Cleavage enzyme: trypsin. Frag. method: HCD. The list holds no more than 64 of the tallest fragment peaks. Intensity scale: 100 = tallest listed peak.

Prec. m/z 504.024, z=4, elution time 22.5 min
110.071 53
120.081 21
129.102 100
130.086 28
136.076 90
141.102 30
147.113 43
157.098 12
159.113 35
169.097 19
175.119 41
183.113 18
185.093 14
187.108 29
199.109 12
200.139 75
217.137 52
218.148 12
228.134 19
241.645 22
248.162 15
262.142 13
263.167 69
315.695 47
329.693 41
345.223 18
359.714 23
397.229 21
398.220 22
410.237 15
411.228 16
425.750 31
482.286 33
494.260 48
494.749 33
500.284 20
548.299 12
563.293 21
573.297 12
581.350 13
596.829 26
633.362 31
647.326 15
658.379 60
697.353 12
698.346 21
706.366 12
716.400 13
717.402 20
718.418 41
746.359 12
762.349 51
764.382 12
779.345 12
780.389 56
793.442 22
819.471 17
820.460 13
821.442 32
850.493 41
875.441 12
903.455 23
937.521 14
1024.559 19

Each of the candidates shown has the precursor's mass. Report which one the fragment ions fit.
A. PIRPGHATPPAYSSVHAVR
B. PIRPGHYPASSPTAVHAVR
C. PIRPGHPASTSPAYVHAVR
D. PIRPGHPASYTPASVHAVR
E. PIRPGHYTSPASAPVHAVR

B
b and y ions matched to peaks: 9 for A, 16 for B, 7 for C, 8 for D and 11 for E.

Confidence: 0.99
Annotation: 110.071 = H immonium, 136.076 = Y immonium, 175.119 = y1, 241.645 = y4^2+, 329.693 = b6^2+, 345.223 = y3, 398.220 = y12^3+, 411.228 = b7^2+, 425.750 = y8^2+, 482.286 = y4, 548.299 = y11^2+, 573.297 = b11-H2O^2+, 581.350 = y5, 596.829 = y12^2+, 658.379 = b6, 793.442 = a7, 821.442 = b7, 850.493 = y8, 937.521 = y9, 1024.559 = y10